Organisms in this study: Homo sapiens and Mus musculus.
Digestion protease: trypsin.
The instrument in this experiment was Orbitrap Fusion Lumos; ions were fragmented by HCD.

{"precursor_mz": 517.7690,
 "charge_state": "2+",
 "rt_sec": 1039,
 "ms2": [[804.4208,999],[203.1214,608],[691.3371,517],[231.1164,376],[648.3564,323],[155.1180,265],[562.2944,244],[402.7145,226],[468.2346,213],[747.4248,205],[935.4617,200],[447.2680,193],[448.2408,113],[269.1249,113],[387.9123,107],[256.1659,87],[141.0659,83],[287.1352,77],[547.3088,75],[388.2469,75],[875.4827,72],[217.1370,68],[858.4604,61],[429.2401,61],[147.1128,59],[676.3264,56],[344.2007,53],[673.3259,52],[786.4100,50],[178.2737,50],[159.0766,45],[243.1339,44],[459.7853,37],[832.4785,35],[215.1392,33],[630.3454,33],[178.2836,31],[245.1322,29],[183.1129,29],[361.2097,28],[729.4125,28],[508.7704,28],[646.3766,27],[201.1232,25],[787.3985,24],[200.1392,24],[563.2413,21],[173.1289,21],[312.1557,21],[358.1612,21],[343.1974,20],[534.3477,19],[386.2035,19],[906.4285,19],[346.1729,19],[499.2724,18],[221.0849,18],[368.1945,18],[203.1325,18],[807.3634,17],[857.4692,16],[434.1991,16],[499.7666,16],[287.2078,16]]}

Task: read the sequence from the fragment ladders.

Precursor at m/z 517.7690 and 2+, hence neutral mass 1033.523 Da.

y ladder, starting at 19.018 for water plus a proton, read from the C-terminus:
y1 147.1128: +128.0950 = K
y? 447.2680: +300.1552 = a gap, not read here
y? 562.2944: +115.0264 = D
y? 691.3371: +129.0427 = E
y? 804.4208: +113.0837 = L/I
y? 935.4617: +131.0409 = M
From the last y ion up to MH+: 99.07 = V

b series (read from the N-terminus; start 1.007, a proton):
b2 231.1164: +230.1091 = possibly E + T, or M + V
b3 344.2007: +113.0843 = L/I

Sequence with mass gaps: VMLED(300.1552 Da)K. Any L could be I.

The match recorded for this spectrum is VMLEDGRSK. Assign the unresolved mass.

GRS accounts for the 300.1552 gap (calc. 300.155).
The whole peptide comes to 1033.523 Da, against 1033.523 measured.

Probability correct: 0.99
Matched peaks: {"147.1128": "y1+", "203.1214": "a2+", "215.1392": "int LE-CO", "217.1370": "int ML-CO", "231.1164": "b2+", "243.1339": "int LE", "245.1322": "int ML", "344.2007": "b3+", "346.1729": "y6++", "358.1612": "int LED", "402.7145": "y7++", "447.2680": "y4+", "468.2346": "y8++", "562.2944": "y5+", "673.3259": "y6-H2O+", "691.3371": "y6+", "786.4100": "y7-H2O+", "787.3985": "y7-NH3+", "804.4208": "y7+", "935.4617": "y8+"}